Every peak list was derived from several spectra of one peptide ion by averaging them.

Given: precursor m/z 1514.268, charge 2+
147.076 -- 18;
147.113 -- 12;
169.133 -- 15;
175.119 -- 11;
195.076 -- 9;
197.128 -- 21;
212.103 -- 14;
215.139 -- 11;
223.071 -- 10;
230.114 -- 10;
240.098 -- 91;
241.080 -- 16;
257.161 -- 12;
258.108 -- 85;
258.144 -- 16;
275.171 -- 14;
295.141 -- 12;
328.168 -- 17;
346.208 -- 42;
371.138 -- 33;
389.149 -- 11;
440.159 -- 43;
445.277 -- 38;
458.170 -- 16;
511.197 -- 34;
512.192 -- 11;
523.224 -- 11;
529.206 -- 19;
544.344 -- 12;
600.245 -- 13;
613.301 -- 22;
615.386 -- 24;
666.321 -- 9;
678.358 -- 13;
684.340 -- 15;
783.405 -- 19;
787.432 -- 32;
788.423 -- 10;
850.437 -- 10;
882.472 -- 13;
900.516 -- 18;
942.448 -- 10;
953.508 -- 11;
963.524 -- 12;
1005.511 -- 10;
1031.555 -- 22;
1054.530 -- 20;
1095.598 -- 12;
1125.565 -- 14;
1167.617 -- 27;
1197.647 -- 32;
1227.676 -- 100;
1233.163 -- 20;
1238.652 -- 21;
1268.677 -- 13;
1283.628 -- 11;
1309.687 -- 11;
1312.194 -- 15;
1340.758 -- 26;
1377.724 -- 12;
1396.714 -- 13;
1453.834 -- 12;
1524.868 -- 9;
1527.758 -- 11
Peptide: EQMSAAGFTLAGADH[+15.9949]AIIPVMLGDAVVAQK
Reliability: high, 95%
Could also be: none
Matched intensity: 60%; From protein: 2-amino-3-ketobutyrate coenzyme A ligase (kbl, P0AB77); Protein positions: 311-340; Species: Escherichia coli
Annotated peaks: 1227.68 -> y12, 240.10 -> b2-H2O, 258.11 -> b2, 346.21 -> y3, 445.28 -> y4, 371.14 -> b3-H2O, 787.43 -> y8, 1340.76 -> y13, 615.39 -> y6, 1031.56 -> y10, 613.30 -> internal PVMLGD, 197.13 -> internal PV, 529.21 -> b5-H2O, 900.52 -> y9, 328.17 -> internal PVM, 458.17 -> b4-H2O, 258.14 -> y2-NH3, 241.08 -> b2-NH3, 169.13 -> internal PV-CO, 275.17 -> y2, 600.25 -> b6-H2O, 257.16 -> y2-H2O, 1453.83 -> y14, 147.11 -> y1, 544.34 -> y5, 215.14 -> internal TL, 389.15 -> b3, 1283.63 -> b26-NH3 2+, 788.42 -> y8 13C, 230.11 -> a2, 1524.87 -> y15

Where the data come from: Material from Escherichia coli was analysed. Acquired with HCD fragmentation.